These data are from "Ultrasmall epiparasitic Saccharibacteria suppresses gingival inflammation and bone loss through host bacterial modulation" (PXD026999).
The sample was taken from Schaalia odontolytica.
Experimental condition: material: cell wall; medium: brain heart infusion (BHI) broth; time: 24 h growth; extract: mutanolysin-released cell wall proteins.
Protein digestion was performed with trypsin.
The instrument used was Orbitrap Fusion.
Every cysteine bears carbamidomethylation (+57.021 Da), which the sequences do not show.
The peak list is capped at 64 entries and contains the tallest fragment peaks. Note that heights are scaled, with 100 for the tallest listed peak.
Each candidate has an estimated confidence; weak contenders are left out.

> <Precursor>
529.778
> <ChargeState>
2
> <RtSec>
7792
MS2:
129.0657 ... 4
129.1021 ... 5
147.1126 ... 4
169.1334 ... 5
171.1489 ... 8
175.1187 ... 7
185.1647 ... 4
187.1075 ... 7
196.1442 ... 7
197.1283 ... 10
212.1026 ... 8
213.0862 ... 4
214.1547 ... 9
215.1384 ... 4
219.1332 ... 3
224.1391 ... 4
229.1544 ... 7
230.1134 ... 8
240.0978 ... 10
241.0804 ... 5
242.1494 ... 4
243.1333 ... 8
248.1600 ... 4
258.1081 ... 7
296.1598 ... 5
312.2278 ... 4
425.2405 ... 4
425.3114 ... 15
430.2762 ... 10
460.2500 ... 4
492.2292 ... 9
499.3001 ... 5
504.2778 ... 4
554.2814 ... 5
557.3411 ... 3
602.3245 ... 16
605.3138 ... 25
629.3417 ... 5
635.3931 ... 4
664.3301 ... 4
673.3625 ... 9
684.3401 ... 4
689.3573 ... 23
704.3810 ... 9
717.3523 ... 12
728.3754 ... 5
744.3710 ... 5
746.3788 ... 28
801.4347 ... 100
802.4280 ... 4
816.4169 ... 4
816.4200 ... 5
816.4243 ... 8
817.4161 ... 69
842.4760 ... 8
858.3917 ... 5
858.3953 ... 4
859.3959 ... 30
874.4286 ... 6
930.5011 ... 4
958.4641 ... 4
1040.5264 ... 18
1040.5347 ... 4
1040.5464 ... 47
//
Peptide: QLAGSGDIAAR (0.90)
Mods: none
Matched intensity: 26%
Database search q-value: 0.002
Order taken from the database: G6-D7, I8-A10
Fragment annotation:
175.1187: y1
214.1547: a2
224.1391: b2-H2O
242.1494: b2
296.1598: b3-NH3
430.2762: y4
602.3245: y6
689.3573: y7
746.3788: y8
817.4161: y9
930.5011: y10